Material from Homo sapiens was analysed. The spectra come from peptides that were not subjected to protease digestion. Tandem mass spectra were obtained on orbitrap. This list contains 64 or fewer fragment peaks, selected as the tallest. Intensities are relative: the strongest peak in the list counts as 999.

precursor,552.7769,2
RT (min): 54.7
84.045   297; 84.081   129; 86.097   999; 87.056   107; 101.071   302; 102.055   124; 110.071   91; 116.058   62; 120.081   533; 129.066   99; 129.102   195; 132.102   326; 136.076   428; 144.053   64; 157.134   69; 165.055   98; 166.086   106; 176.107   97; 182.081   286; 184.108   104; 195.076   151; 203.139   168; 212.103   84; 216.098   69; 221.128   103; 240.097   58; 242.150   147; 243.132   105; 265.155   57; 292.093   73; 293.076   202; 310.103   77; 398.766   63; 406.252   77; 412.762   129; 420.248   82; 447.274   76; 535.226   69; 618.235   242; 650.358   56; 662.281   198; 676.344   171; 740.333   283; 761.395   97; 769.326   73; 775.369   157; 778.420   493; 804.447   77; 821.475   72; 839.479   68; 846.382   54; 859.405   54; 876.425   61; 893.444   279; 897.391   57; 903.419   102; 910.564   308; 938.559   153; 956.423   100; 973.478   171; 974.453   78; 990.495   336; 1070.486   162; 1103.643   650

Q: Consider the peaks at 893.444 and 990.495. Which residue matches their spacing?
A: The gap is 97.051, which matches proline (P), residue mass 97.053.

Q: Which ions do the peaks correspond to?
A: 132.102 = y1, 650.358 = y5, 778.420 = y6, 893.444 = y7, 990.495 = y8, 212.103 = b2, 242.150 = y2-H2O, 243.132 = y2-NH3, 761.395 = y6-NH3, 876.425 = y7-NH3, 973.478 = y8-NH3, 195.076 = b2-NH3, 310.103 = b3-NH3, 956.423 = b8-NH3, 87.056 = a1, 184.108 = a2, 216.098 = SQ internal, 84.045 = Imm-Q-NH3, 86.097 = Imm-L/I, 101.071 = Imm-Q, 120.081 = Imm-F

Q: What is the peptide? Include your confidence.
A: NPDQRFSQL
Match confidence: secure

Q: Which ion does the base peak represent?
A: m/z 86.097 represents Imm-L/I, namely the immonium ion of leucine or isoleucine.

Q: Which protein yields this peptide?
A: Serine/threonine-protein kinase 32A (STK32A, Q8WU08), residues 264 to 272.